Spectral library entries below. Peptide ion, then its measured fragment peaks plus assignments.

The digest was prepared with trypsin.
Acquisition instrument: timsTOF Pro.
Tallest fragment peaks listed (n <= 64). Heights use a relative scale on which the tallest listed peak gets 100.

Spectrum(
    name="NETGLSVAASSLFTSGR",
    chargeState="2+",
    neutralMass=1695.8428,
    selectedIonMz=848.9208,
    mz=np.array([244.091,302.135,312.154,319.171,323.173,342.182,345.134,374.159,384.139,384.149,402.157,416.166,437.187,441.255,459.228,459.258,470.214,470.233,471.183,473.527,514.229,515.242,516.238,521.234,528.793,531.220,552.241,557.249,584.264,585.254,586.246,603.265,604.281,613.254,643.336,655.325,656.311,683.335,694.350,718.370,718.875,726.336,729.378,738.419,766.351,767.397,784.371,840.413,854.430,864.449,912.426,925.446,925.469,996.495,996.516,997.507,1018.471,1078.542,1078.568,1095.574,1096.578,1182.602,1183.626,1352.717]),
    abundance=np.array([35,11,10,8,11,12,30,17,11,18,27,10,10,13,10,8,13,14,12,11,9,19,9,11,9,10,8,10,27,10,11,13,12,9,9,21,10,8,9,12,19,13,10,11,8,48,12,9,28,9,22,13,100,33,26,47,13,10,8,21,35,42,10,8]),
    annotation=["b2","","","y3","","","b3","","","b4-H2O","b4","","","","","","","","","","","b5","","","","","","","b6-H2O","b6-NH3","","","","","","","","b7-H2O","","y15-H2O^2","y15-NH3^2","","","","","y7","","p-NH3^2","y8","","b10-H2O","","y9","","y10","","","y11-NH3","","y11","","y12","","y14"]
)
Assignment confidence: firm

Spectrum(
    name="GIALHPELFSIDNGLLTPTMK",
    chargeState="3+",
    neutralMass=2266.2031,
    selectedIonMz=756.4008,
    mz=np.array([312.131,400.179,411.215,450.742,468.237,476.247,492.285,494.058,519.789,524.272,524.286,533.286,536.280,577.293,580.817,584.281,589.342,611.813,639.333,647.340,661.357,672.364,676.335,690.378,700.374,704.864,723.868,724.357,732.870,733.373,750.730,766.905,780.908,789.909,803.459,831.464,841.479,860.484,865.449,877.385,888.966,895.460,896.480,939.479,957.504,974.529,975.527,977.515,978.527,1041.029,1047.562,1049.541,1065.561,1066.564,1072.513,1072.555,1073.545,1089.550,1092.526,1178.637,1185.621,1206.621,1293.670,1294.661]),
    abundance=np.array([6,5,5,5,5,64,14,5,5,6,10,11,7,81,6,5,6,5,5,10,6,21,5,100,5,14,16,5,24,43,22,18,5,12,42,45,7,48,10,11,7,5,9,5,6,19,25,8,29,7,25,9,32,34,19,5,7,21,5,7,6,5,10,10]),
    annotation=["","internal IDNG","","","","y4","b5","","","","b10-H2O^2","b10^2","y10-H2O^2","y5","b11-H2O^2","","b6","","","b12^2","","y6-H2O","","y6","b7-H2O","","b14-H2O^2","b14-NH3^2","b14^2","b14^2 iso1","p-NH3^3","y14-NH3^2","b15-NH3^2","","y7","b8","","y8","","","","","b17^2","","y9-NH3","y9","","","b9","","b10-H2O","","b10","b10 iso1","y10-NH3","","","y10","","b11","y11-NH3","","b12",""]
)
Assignment confidence: firm

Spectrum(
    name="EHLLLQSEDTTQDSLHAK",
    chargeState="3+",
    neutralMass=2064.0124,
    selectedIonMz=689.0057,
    mz=np.array([249.096,267.105,328.111,332.105,355.204,355.232,362.178,380.187,390.703,391.193,393.217,399.701,453.206,465.274,475.257,475.744,491.738,493.270,524.257,525.195,533.260,549.258,555.316,555.330,574.772,578.359,606.357,607.286,616.798,624.385,634.964,653.295,657.319,657.792,667.235,668.649,670.343,671.335,672.348,677.332,682.997,683.666,684.004,716.407,722.328,730.327,734.415,769.363,780.398,781.379,783.361,783.386,786.871,798.399,803.432,822.448,843.423,881.442,882.444,899.448,932.472,1000.490,1115.539,1116.528]),
    abundance=np.array([25,19,19,16,12,15,12,41,12,12,12,10,17,11,33,11,10,79,9,10,11,10,24,12,12,12,34,10,18,12,10,10,15,13,15,15,100,56,11,30,13,13,18,29,18,14,49,15,15,37,11,13,22,88,20,15,11,10,10,63,12,14,19,13]),
    annotation=["b2-H2O","b2","","internal SED","y3","internal LLQ","b3-H2O","b3","y7-H2O^2","y7-NH3^2","","y7^2","internal DSLH","a4","b4-H2O","b8^2","","b4","b9-H2O^2","","b9^2","y10-H2O^2","y5","","b10-H2O^2","a5","b5","","","","","","","y12-NH3^2","","","y6","","","","p-H2O^3","","","b6-H2O","","y13^2","b6","","y7-H2O","y7-NH3","","","y14^2","y7","b7-H2O","","","y8-H2O","y8-H2O iso1","y8","b8-H2O","y9","",""]
)
Assignment confidence: firm

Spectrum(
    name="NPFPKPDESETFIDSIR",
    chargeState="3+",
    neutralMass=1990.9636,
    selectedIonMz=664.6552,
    mz=np.array([227.153,245.130,324.112,342.141,359.151,359.166,375.231,429.163,442.197,448.705,456.231,472.705,481.744,490.259,498.227,522.185,534.615,541.635,548.756,553.745,556.620,557.249,557.264,558.194,562.253,565.757,572.249,572.638,600.280,601.187,603.336,604.771,626.639,636.122,636.287,643.720,649.675,672.801,690.333,695.809,704.834,743.334,745.862,750.402,769.865,800.915,807.350,817.405,818.892,834.435,851.451,852.442,890.931,891.932,892.446,902.894,925.418,952.938,977.434,981.488,1049.524,1067.527,1076.542,1141.508]),
    abundance=np.array([9,9,10,8,8,10,22,10,9,11,9,9,13,20,14,8,8,8,13,14,12,12,9,9,32,9,9,11,8,10,100,11,9,15,8,10,11,8,11,12,10,9,9,93,9,10,12,9,11,8,46,9,11,19,8,12,12,9,8,10,12,9,12,9]),
    annotation=["","","","b3-NH3","","b3","y3","","","","b4","","y8-H2O^2","y4","b9-NH3^2","","","","","","","","","internal PDESE","b10-H2O^2","","","","","","y5","","y16^3","","","","","","","y12-H2O^2","y12^2","b13-NH3^2","","y6","","","","y14^2","","y7-NH3","y7","","y15^2","","","","b8","","","","y9-H2O","y9","","b10"]
)
Assignment confidence: firm

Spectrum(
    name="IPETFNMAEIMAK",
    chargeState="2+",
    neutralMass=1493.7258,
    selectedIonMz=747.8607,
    mz=np.array([234.139,242.149,258.137,310.134,325.152,342.189,349.184,357.224,384.217,413.223,435.241,441.239,455.244,455.257,506.154,509.255,509.303,510.737,537.256,537.296,554.328,560.305,592.312,623.807,658.283,659.302,662.347,663.314,664.341,673.310,675.783,676.273,678.311,682.293,682.318,682.815,684.227,691.322,691.822,692.812,692.835,720.303,740.319,740.879,749.824,763.322,771.373,833.380,872.411,873.399,874.413,905.409,907.427,908.435,918.437,943.444,945.440,1033.454,1054.528,1055.489,1113.559,1155.551,1156.521,1285.610]),
    abundance=np.array([5,5,6,5,5,6,5,5,5,5,5,7,7,5,5,10,6,6,10,10,8,8,5,5,5,5,23,5,5,5,5,8,5,5,6,12,5,54,100,10,8,7,5,6,13,6,5,8,13,8,7,9,10,10,5,28,5,15,9,10,28,18,7,8]),
    annotation=["","","","","","","y3","","","","","","","","","","","","","","","","","","","","y6","","","","","","","","y12-H2O^2","y12-NH3^2","","y12^2","","","","","","","","","","b7","","","","","y8","y8 iso1","","","","b9","","","","y10","",""]
)
Assignment confidence: firm